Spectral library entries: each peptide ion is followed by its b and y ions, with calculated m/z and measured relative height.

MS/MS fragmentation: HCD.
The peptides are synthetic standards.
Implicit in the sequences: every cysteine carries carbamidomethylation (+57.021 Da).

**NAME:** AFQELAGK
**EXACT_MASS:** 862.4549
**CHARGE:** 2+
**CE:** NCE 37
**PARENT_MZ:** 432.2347
# m/e	rel. int.	ion
147.1128	0.342	y1
204.1343	1.000	y2
219.1128	0.177	b2
275.1714	0.948	y3
347.1714	0.019	b3
388.2554	0.478	y4
476.2140	0.016	b4
517.2980	0.309	y5
645.3566	0.216	y6
792.4250	0.032	y7

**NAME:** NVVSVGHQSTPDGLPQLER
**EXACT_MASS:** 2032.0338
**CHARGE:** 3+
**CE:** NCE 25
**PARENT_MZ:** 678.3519
# m/e	rel. int.	ion
175.1190	0.084	y1
214.1186	0.588	b2
304.1616	0.022	y2
313.1870	0.195	b3
321.6821	0.375	y5(2+)
400.2191	0.028	b4
417.2456	0.035	y3
454.7329	0.032	b9(2+)
505.2567	0.019	b10(2+)
512.7747	0.534	y9(2+)
563.2986	0.034	y10(2+)
639.8073	0.057	b13(2+)
642.3569	0.842	y5
693.3679	0.033	b7
696.3493	0.067	b14(2+)
767.8840	0.088	y14(2+)
812.4625	0.146	y7
817.4183	0.090	y15(2+)
821.4265	0.055	b8
860.9343	0.413	y16(2+)
908.4584	0.074	b9
910.4685	1.000	y17(2+)
927.4894	0.068	y8
1009.5061	0.233	b10
1024.5422	0.370	y9
1212.6219	0.033	y11
1278.6073	0.048	b13
1340.6804	0.044	y12
1391.6914	0.064	b14

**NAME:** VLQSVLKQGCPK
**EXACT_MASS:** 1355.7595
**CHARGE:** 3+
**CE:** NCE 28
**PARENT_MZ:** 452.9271
# m/e	rel. int.	ion
147.1128	0.031	y1
213.1598	0.197	b2
244.1656	0.148	y2
341.2183	0.026	b3
359.1892	0.043	y6(2+)
404.1962	0.017	y3
415.7313	0.078	y7(2+)
428.2504	0.029	b4
461.2177	0.116	y4
465.2655	0.067	y8(2+)
508.7815	0.383	y9(2+)
527.3188	0.008	b5
572.8108	1.000	y10(2+)
589.2762	0.187	y5
629.3528	1.000	y11(2+)
717.3712	0.166	y6
830.4553	0.158	y7
929.5237	0.063	y8
1016.5557	0.141	y9

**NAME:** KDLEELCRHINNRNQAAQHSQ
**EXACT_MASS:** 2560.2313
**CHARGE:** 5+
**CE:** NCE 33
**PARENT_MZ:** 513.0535
# m/e	rel. int.	ion
147.0764	1.000	y1
234.1084	0.752	y2
244.1292	0.171	b2
285.6352	0.030	y5(2+)
357.2133	0.112	b3
371.1674	0.230	y3
394.5292	0.029	b9(3+)
470.2383	0.154	b11(3+)
486.2558	0.092	b4
499.2259	0.138	y4
508.2525	0.118	b12(3+)
520.2550	0.047	y9(2+)
522.7607	0.071	b8(2+)
558.6158	0.050	y14(3+)
560.2863	0.072	b13(3+)
570.2631	0.237	y5
577.2765	0.297	y10(2+)
591.2902	0.285	b9(2+)
611.9593	0.196	y15(3+)
615.2985	0.102	b5
634.2980	0.276	y11(2+)
640.9868	0.136	b15(3+)
647.8323	0.042	b10(2+)
649.6540	0.165	y16(3+)
664.6658	0.098	b16(3+)
688.3448	0.245	b17(3+)
690.8400	0.067	y12(2+)
692.6682	0.150	y17(3+)
731.0310	0.233	b18(3+)
735.6824	0.221	y18(3+)
769.3588	0.078	y7
839.9257	0.043	b13(2+)
960.9765	0.034	b15(2+)
1032.0135	0.124	b17(2+)

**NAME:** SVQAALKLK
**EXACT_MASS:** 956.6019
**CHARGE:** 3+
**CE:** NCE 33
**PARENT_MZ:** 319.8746
# m/e	rel. int.	ion
147.1128	0.949	y1
187.1077	0.304	b2
251.1916	0.060	y4(2+)
260.1969	1.000	y2
286.7101	0.261	y5(2+)
315.1663	0.141	b3
322.2287	0.083	y6(2+)
386.2034	0.039	b4
388.2918	0.854	y3
501.3759	0.581	y4
572.4130	0.594	y5
643.4501	0.336	y6
771.5087	0.044	y7

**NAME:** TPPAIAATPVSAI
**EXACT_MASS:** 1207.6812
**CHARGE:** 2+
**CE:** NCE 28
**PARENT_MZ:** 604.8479
# m/e	rel. int.	ion
132.1019	0.350	y1
199.1077	0.113	b2
203.1390	0.385	y2
290.1711	0.242	y3
296.1605	0.018	b3
367.1976	0.127	b4
480.2816	0.169	b5
486.2922	0.370	y5
551.3188	0.099	b6
587.3399	0.087	y6
622.3559	0.315	b7
723.4036	1.000	b8
820.4564	0.024	b9
919.5247	0.270	b10
1006.5568	0.129	b11
1077.5939	0.106	b12

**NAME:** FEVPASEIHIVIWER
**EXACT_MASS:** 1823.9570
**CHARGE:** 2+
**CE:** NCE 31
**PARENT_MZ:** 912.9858
# m/e	rel. int.	ion
175.1190	0.126	y1
277.1183	0.694	b2
376.1867	0.056	b3
476.7718	0.060	y7(2+)
490.2408	0.086	y3
603.3250	0.114	y4
641.3511	0.105	y10(2+)
702.3933	0.216	y5
725.3961	1.000	y12(2+)
774.9303	0.220	y13(2+)
815.4774	0.203	y6
952.5363	0.402	y7
1010.4942	0.045	b9
1065.6204	0.175	y8
1194.6630	0.089	y9
1222.6466	0.050	b11
1281.6949	0.160	y10
1352.7321	0.147	y11
1449.7849	0.751	y12

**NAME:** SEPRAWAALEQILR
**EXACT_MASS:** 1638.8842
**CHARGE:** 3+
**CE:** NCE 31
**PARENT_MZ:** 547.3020
# m/e	rel. int.	ion
175.1190	0.155	y1
201.1472	0.002	y3(2+)
217.0819	0.197	b2
265.1765	0.012	y4(2+)
288.2030	0.170	y2
329.6978	0.012	y5(2+)
364.1797	0.009	b6(2+)
386.2398	0.041	y6(2+)
399.6983	0.067	b7(2+)
401.2871	0.187	y3
435.2169	0.072	b8(2+)
470.2358	0.017	b4
491.7589	0.018	b9(2+)
529.3456	0.458	y4
541.2729	0.025	b5
556.2802	0.020	b10(2+)
620.3094	0.011	b11(2+)
658.3882	0.645	y5
663.8857	0.014	y11(2+)
712.4120	1.000	y12(2+)
727.3522	0.068	b6
771.4723	0.275	y6
798.3893	0.231	b7
842.5094	0.124	y7
869.4265	0.511	b8
913.5466	0.036	y8
982.5105	0.120	b9
1099.6259	0.007	y9
1111.5531	0.036	b10
1170.6630	0.005	y10
1239.6117	0.011	b11

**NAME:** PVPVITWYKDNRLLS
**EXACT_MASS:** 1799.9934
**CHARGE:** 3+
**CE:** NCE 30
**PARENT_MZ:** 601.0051
# m/e	rel. int.	ion
106.0499	0.040	y1
197.1284	0.398	b2
219.1339	0.033	y2
393.2496	0.025	b4
597.8170	0.020	y9(2+)
602.3621	0.131	y5
648.3408	0.161	y10(2+)
704.8828	0.254	y11(2+)
717.3890	0.118	y6
754.4170	0.090	y12(2+)
802.9434	1.000	y13(2+)
845.4839	0.083	y7
852.4776	0.030	y14(2+)
1008.5472	0.077	y8
1194.6266	0.038	y9
1295.6743	0.045	y10
1408.7583	0.018	y11

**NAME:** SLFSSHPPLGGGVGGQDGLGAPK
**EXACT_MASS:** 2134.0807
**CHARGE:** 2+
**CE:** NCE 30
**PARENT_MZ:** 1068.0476
# m/e	rel. int.	ion
147.1128	0.049	y1
201.1234	0.032	b2
244.1656	0.642	y2
315.2027	0.091	y3
348.1918	0.058	b3
372.2242	0.159	y4
542.3297	0.217	y6
618.8222	0.020	b13(2+)
657.3566	0.041	y7
659.3148	0.397	b6
690.3675	0.026	y16(2+)
738.8939	0.652	y17(2+)
756.3675	0.057	b7
807.4233	0.157	y18(2+)
825.8972	0.050	b18(2+)
850.9394	0.031	y19(2+)
894.4554	0.089	y20(2+)
899.4581	0.083	y10
910.9500	0.035	b20(2+)
946.4685	0.026	b21(2+)
966.5043	0.059	b9
967.9896	0.061	y21(2+)
1023.5258	0.048	b10
1024.5316	0.024	y22(2+)
1055.5480	0.027	y12
1112.5695	0.025	y13
1137.5687	0.033	b12
1169.5909	0.091	y14
1236.6372	0.111	b13
1282.6750	0.039	y15
1293.6586	0.039	b14
1350.6801	0.036	b15
1379.7278	0.203	y16
1476.7805	1.000	y17
1478.7386	0.031	b16
1593.7656	0.105	b17
1763.8711	0.034	b19
1820.8926	0.033	b20
1891.9297	0.128	b21

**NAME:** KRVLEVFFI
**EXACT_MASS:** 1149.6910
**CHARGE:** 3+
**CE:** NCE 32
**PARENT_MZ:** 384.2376
# m/e	rel. int.	ion
132.1019	0.637	y1
279.1703	0.064	y2
285.2033	0.050	b2
313.7029	0.106	b5(2+)
363.2371	0.162	b6(2+)
384.2718	1.000	b3
436.7713	0.050	b7(2+)
497.3558	0.097	b4
626.3984	0.607	b5
725.4669	0.531	b6
872.5353	0.407	b7

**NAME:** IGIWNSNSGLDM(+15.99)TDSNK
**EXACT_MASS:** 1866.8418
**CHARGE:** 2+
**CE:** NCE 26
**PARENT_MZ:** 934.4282
# m/e	rel. int.	ion
147.1128	0.152	y1
171.1128	0.108	b2
261.1557	0.175	y2
284.1969	0.410	b3
348.1878	0.415	y3
463.2147	0.281	y4
470.2762	0.435	b4
564.2624	0.355	y5
584.3191	0.203	b5
642.7723	0.048	y12(2+)
671.3511	0.084	b6
699.7937	0.049	y13(2+)
711.2978	0.375	y6
785.3940	0.046	b7
792.8334	0.463	y14(2+)
826.3247	0.564	y7
849.3754	0.078	y15(2+)
872.4261	0.072	b8
877.8862	0.032	y16(2+)
939.4088	0.151	y8
996.4302	0.596	y9
1042.5316	0.043	b10
1083.4623	0.644	y10
1157.5586	0.074	b11
1197.5052	0.470	y11
1284.5372	0.839	y12
1304.5940	0.035	b12
1398.5802	1.000	y13
1520.6686	0.120	b14
1584.6594	0.207	y14

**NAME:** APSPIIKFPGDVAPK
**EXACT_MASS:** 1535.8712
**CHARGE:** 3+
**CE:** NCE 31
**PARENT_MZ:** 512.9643
# m/e	rel. int.	ion
147.1128	0.057	y1
169.0972	0.362	b2
244.1656	0.476	y2
256.1292	0.220	b3
315.2027	0.104	y3
342.1898	0.433	y7(2+)
353.1819	0.014	b4
414.2711	0.193	y4
415.7240	0.100	y8(2+)
427.7604	0.017	b8(2+)
466.2660	0.044	b5
479.7715	0.103	y9(2+)
529.2980	0.027	y5
536.3135	0.180	y10(2+)
562.3110	0.025	b11(2+)
579.3501	0.060	b6
586.3195	0.114	y6
592.8555	0.128	y11(2+)
611.8452	0.020	b12(2+)
641.3819	1.000	y12(2+)
647.3637	0.008	b13(2+)
683.3723	0.691	y7
684.8979	0.646	y13(2+)
707.4450	0.044	b7
733.4243	0.175	y14(2+)
830.4407	0.296	y8
854.5134	0.025	b8
958.5356	0.155	y9
1071.6198	0.094	y10
1184.7037	0.015	y11
1222.6830	0.012	b12

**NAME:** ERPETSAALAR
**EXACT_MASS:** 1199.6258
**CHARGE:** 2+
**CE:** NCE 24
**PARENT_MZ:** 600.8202
# m/e	rel. int.	ion
175.1190	0.115	y1
286.1510	0.245	b2
421.7038	0.013	b8(2+)
458.2484	0.106	y9(2+)
478.2458	0.029	b9(2+)
512.2463	0.059	b4
513.7643	0.025	b10(2+)
536.2989	1.000	y10(2+)
588.3464	0.013	y6
689.3940	0.092	y7
842.4003	0.029	b8
915.4894	0.355	y9
955.4843	0.044	b9
1026.5215	0.092	b10